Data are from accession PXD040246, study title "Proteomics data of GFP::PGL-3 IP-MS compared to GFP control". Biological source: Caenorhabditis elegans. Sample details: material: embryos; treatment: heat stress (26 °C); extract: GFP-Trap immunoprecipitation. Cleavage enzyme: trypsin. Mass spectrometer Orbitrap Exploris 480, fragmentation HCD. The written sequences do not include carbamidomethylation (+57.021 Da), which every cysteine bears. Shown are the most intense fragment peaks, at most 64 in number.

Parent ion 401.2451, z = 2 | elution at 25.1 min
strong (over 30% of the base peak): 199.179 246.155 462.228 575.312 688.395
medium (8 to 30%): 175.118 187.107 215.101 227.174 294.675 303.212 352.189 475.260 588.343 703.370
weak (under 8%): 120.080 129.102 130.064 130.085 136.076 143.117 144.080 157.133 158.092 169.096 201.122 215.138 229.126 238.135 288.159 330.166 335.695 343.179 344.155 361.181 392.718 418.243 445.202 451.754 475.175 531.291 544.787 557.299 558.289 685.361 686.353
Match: ILITDAR
Confidence: very strong
Mods: none
Matched intensity: 68%
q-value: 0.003
Species: Caenorhabditis elegans
Neutral mass: 800.476 Da
Assigned peaks: y1-17 (158.092), y1 (175.118), a2 (199.179), internal-IT (215.138), b2 (227.174), y2-17 (229.126), y2 (246.155), y5^2 (288.159), internal-ITD (330.166), y6-18^2 (335.695), y3-17 (344.155), y3 (361.181), y4-17 (445.202), y4 (462.228), y5-18 (557.299), y5-17 (558.289), y5 (575.312), y6 (688.395)